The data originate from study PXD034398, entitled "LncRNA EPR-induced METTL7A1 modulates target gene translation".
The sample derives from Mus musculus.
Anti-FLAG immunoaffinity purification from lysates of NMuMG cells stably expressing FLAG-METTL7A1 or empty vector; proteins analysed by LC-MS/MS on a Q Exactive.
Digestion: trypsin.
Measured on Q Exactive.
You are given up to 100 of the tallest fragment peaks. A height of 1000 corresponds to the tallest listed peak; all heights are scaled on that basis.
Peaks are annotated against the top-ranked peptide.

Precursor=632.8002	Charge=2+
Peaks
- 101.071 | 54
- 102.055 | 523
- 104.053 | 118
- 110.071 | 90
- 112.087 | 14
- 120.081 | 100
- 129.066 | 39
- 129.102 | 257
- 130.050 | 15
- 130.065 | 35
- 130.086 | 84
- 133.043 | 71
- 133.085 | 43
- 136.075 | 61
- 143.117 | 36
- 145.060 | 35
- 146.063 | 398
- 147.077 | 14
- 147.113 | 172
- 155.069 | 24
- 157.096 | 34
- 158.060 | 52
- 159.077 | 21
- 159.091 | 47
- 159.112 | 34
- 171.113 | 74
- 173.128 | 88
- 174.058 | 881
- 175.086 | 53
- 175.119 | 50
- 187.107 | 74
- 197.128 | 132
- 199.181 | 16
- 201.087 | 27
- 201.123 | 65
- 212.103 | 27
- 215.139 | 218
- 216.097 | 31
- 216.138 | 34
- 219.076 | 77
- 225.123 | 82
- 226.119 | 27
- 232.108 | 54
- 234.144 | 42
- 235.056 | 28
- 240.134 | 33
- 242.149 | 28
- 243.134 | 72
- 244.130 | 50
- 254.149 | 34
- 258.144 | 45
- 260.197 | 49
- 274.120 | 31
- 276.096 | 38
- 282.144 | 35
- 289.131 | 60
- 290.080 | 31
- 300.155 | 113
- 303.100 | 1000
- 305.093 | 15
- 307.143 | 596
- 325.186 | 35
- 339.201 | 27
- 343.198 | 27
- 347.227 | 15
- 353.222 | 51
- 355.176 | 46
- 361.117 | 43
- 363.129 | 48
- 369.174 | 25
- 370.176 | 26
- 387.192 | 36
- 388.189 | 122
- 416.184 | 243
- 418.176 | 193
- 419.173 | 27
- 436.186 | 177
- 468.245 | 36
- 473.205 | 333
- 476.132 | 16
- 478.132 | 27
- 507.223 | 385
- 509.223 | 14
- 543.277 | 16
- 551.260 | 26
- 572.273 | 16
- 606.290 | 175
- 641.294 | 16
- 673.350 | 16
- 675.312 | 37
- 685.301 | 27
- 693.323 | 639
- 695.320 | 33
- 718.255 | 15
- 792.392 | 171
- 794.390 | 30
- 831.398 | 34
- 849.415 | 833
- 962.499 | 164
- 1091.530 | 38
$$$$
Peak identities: 102.06 (Imm-E), 104.05 (Imm-M), 129.10 (y1-H2O), 130.09 (y1-NH3), 133.04 (Imm-C(cam)), 143.12 (int(IG-CO)), 146.06 (a1), 147.11 (y1), 157.10 (int(GV)), 159.11 (int(VS-CO)), 171.11 (int(IG)), 174.06 (b1), 187.11 (int(VS)), 201.09 (int(AE)), 215.14 (int(EI-CO)), 225.12 (int(EI-H2O)), 226.12 (int(GVS-H2O)), 240.13 (int(SVA-H2O)), 243.13 (int(EI)), 244.13 (int(GVS)), 258.14 (int(SVA)), 282.14 (int(EIG-H2O)), 289.13 (y2-H2O), 290.08 (int(EC[Carbamidomethyl])), 300.16 (int(EIG)), 303.10 (b2), 307.14 (y2), 343.20 (int(GVSV)), 361.12 (int(AEC[Carbamidomethyl])), 388.19 (a3), 416.18 (b3), 418.18 (y3-H2O), 436.19 (y3), 473.21 (b4), 507.22 (y4), 572.27 (b5), 606.29 (y5), 641.29 (b6-H2O), 675.31 (y6-H2O), 693.32 (y6), 792.39 (y7), 831.40 (y8-H2O), 849.42 (y8), 962.50 (y9), 1091.53 (y10)
Candidates, best first:
#1 [Acetyl]-MEIGVSVAEC[Carbamidomethyl]K (99%)
Modified residues: acetylation on the N-terminus and carbamidomethylation on C10
Precursor error: +1.5 ppm
Bonds covered: 10 of 10
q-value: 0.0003
From protein: PALM2-AKAP2 fusion protein (Pakap, O54931)
Residues: 197-207
Observed mass: 1263.586 Da